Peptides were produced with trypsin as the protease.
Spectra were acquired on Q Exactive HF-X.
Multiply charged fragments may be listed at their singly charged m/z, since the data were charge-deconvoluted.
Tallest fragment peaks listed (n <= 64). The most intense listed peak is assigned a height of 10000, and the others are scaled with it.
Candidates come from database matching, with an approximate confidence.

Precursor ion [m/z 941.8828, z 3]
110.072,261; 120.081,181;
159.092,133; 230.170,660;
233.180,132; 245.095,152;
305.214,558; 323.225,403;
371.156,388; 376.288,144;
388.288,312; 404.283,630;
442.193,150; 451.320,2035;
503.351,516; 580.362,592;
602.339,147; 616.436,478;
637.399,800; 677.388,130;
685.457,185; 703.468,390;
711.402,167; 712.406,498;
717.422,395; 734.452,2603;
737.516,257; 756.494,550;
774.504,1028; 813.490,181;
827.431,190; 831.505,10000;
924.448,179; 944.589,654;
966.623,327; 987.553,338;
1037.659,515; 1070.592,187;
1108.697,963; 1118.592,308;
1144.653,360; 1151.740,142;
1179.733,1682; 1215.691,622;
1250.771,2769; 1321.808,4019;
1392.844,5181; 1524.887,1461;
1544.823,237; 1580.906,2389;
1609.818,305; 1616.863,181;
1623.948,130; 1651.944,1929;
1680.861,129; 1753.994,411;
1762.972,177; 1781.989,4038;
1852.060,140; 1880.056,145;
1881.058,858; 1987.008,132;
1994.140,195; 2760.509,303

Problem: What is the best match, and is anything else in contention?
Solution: (+304.21)-K(+304.21)TQAAAAAAMGAEVLPPWK(+304.21) (confidence 99%)

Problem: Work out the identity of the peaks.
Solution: 451.320 y_1 +K(+304.21) | 637.399 y_2 +W | 734.452 y_3 +P | 831.505 y_4 +P | 944.589 y_5 +L | 737.516 b_1 +(+304.21)-K(+304.21) | 966.623 b_3 +TQ | 1037.659 b_4 +A | 1108.697 b_5 +A | 1179.733 b_6 +A | 1250.771 b_7 +A | 1321.808 b_8 +A | 1392.844 b_9 +A | 1580.906 b_11 +MG | 1651.944 b_12 +A | 1880.056 b_14 +EV | 717.422 y_3-NH3 | 813.490 y_4-H2O | 1762.972 b_13-H2O | 1151.740 a_6 | 1623.948 a_12 | 1852.060 a_14 | 159.092 immonium W | 305.214 intact tag

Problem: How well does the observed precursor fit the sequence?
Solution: The error is -1.2 ppm, given a calculated m/z of 941.8839.

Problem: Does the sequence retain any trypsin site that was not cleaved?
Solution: 1 in total, after K1.

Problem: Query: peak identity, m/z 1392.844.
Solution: The ion observed at m/z 1392.844 is b_9. It represents the first 9 residues (KTQAAAAAA), charge 1+.

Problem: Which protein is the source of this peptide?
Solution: Titin (TTN, A0A9F5I8Y1), residues 335 to 353.